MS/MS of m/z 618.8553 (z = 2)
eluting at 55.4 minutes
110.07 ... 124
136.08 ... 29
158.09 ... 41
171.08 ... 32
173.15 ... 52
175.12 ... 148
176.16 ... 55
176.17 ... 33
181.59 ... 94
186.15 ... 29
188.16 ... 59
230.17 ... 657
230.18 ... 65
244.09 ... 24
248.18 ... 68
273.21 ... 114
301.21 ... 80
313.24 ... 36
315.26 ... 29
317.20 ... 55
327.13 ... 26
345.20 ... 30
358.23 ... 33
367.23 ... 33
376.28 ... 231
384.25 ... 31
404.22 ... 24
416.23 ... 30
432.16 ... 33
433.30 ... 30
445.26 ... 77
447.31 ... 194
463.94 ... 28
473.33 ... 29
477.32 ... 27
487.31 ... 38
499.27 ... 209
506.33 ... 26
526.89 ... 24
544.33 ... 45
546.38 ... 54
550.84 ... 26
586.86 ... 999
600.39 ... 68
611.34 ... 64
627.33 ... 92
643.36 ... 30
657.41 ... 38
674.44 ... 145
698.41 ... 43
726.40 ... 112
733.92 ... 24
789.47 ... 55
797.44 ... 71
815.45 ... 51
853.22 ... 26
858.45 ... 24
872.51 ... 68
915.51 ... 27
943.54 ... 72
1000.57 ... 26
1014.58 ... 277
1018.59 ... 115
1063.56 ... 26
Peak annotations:
376.28  y1 +K[+229.1629]
447.31  y2 +A
546.38  y3 +V
674.44  y4 +Q
789.47  y5 +D
301.21  b1 +[+229.1629]-A
657.41  y4-NH3
872.51  y6-CH4SO
384.25  b2-CH4SO
499.27  b3-CH4SO
627.33  b4-CH4SO
726.40  b5-CH4SO
797.44  b6-CH4SO
273.21  a1
586.86  parent-CH4SO 2+
230.17  tag ion
Best candidate: [+229.1629]-AM[+15.9949]DQVAK[+229.1629]
Probability correct: 99%
Other contenders: none
Modifications: a TMT 6/10/11-plex tag on the N-terminus, oxidation on M2 and a TMT 6/10/11-plex tag on K7
Calculated mass: 1235.6950 Da
Explained intensity: 57%
Bond coverage: 6 of 6
Source protein: Adiposis regulatory factor (ADIRF, A0A8D1K8D8)
Protein positions: 42-48
Neutral mass: 1235.696 Da

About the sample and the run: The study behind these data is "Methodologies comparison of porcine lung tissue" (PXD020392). The sample comes from Sus scrofa domesticus. Experimental condition: material: lung tissue; tmt mix: control and hydrogen sulfide inhalation lung samples; fraction: fraction 4. The sample was digested using trypsin. Tandem mass spectra were obtained on Orbitrap Fusion Lumos by means of HCD fragmentation.